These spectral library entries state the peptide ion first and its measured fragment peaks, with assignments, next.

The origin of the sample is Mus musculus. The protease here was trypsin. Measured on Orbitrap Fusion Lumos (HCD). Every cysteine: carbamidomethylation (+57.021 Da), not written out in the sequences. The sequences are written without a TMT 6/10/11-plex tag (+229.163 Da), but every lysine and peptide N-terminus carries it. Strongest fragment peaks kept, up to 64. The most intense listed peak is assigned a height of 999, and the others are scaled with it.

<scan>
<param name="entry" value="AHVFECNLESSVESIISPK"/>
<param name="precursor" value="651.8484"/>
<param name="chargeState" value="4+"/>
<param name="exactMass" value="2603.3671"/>
<mass>120.081 136.076 159.113 173.129 178.225 181.061 199.071 201.123 229.118 230.170 237.168 248.181 275.081 280.684 298.140 301.208 342.705 376.276 407.227 438.266 441.737 472.326 473.244 473.329 487.242 498.759 503.285 509.340 530.266 535.751 537.335 542.350 543.762 544.263 560.361 578.295 586.808 600.304 600.805 633.869 642.817 656.814 665.327 666.347 669.388 673.445 684.403 691.325 699.837 708.843 719.912 720.412 725.836 734.348 743.354 765.417 792.888 813.446 836.453 873.560 973.475 1087.518 1200.602 1329.644</mass>
<abundance>65 57 40 57 126 55 56 65 40 219 210 81 43 35 38 39 35 462 128 151 55 59 52 999 182 252 87 32 109 33 230 59 49 803 604 51 177 37 644 50 35 130 549 84 41 399 136 38 178 129 33 38 55 387 231 61 54 197 47 41 90 152 114 114</abundance>
<ann>"F immonium" "" "" "SI-CO internal" "" "" "" "SI internal" "VE internal" "cleaved tag" "y2(2+)" "" "CN internal" "y3(2+)" "" "b1" "b4(2+)" "y1" "b5(2+)" "b2" "" "" "" "y2" "b6(2+)" "" "" "a3" "" "b7-NH3(2+)" "b3" "y3-H2O" "" "b7(2+)" "y3" "" "" "" "b8(2+)" "" "" "b9-NH3(2+)" "b9(2+)" "" "" "y4" "b4" "" "b10-H2O(2+)" "b10(2+)" "" "" "" "" "b11-H2O(2+)" "" "b12-H2O(2+)" "b5" "" "y6" "b6" "b7" "b8" "b9"</ann>
</scan>
Assignment confidence: 0.99

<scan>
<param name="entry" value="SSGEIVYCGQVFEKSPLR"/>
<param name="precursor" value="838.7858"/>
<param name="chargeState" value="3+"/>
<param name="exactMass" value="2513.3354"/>
<mass>110.071 120.081 133.043 136.076 141.102 158.092 173.150 175.119 178.226 183.149 186.153 218.059 226.118 227.102 230.170 248.181 274.104 289.207 317.203 346.118 376.276 385.256 387.187 404.234 415.277 461.255 472.288 473.329 562.304 575.288 590.299 675.388 703.383 707.323 735.317 775.417 802.451 829.361 829.546 833.115 848.398 857.455 906.987 941.564 958.589 963.532 965.513 1005.555 1088.629 1105.655 1143.090 1171.606 1172.104 1179.614 1180.618 1204.725 1310.629 1389.805 1549.835 1550.836 1557.782 1712.900 1713.902 1811.966</mass>
<abundance>106 69 76 316 70 62 102 332 223 67 57 64 78 59 999 326 91 103 105 76 82 86 62 76 92 105 66 105 145 56 784 178 652 88 162 65 636 72 109 56 67 91 68 69 90 62 171 62 62 228 58 65 119 134 476 114 77 211 118 190 70 142 180 61</abundance>
<ann>"" "F immonium" "C(cam) immonium" "Y immonium" "" "y1-NH3" "" "y1" "" "" "" "CG internal" "" "" "cleaved tag" "" "SGE internal" "a1" "b1" "CGQ internal" "" "y3" "SGEI internal" "b2" "y5(2+)" "b3" "y4" "" "a4" "" "b4" "a5" "b5" "" "" "y11(2+)" "b6" "" "y5" "parent-NH3(3+)" "" "" "" "y6-NH3" "y6" "" "b7" "" "y7-NH3" "y7" "" "" "" "" "" "y8" "b10" "y10" "y11" "y11 13C" "" "y12" "y12 13C" "y13"</ann>
</scan>
Assignment confidence: 0.99